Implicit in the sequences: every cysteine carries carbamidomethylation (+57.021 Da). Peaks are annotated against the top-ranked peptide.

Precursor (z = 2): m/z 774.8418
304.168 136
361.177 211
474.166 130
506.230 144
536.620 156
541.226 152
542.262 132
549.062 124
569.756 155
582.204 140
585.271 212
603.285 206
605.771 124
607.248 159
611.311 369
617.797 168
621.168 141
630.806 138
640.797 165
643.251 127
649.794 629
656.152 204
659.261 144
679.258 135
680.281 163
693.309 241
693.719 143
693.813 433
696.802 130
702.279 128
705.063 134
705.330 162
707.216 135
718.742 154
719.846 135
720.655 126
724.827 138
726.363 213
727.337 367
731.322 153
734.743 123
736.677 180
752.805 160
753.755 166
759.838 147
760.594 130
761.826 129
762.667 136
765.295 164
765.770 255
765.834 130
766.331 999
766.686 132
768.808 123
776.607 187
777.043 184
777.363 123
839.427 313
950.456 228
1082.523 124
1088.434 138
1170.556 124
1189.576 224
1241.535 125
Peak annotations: 361.177 y3, 611.311 y5, 726.363 y6, 839.427 y7, 1082.523 y9, 585.271 y10²⁺, 649.794 y11²⁺, 693.309 y12²⁺, 582.204 b5, 950.456 y8-NH3, 640.797 y11-H2O²⁺, 1241.535 b11-H2O, 765.834 precursor-H2O²⁺, 766.331 precursor-NH3²⁺
Match: YSESDQIDHLADR - 0.99
Mods: none | Theoretical neutral mass: 1547.6852 Da | Intensity explained: 34% | Cleavages seen: 9 of 12 | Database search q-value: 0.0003 | Termini: one end was not made by the enzyme | Order not shown by the fragments: H9-L10, A11-R13

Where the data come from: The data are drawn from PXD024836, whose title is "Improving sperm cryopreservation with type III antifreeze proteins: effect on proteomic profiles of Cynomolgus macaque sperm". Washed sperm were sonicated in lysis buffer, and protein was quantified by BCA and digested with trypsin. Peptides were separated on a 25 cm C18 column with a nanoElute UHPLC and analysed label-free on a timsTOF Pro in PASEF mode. Sample details: organism: Macaca fascicularis; material: sperm. Digestion of the proteins employed trypsin. Which instrument? timsTOF Pro.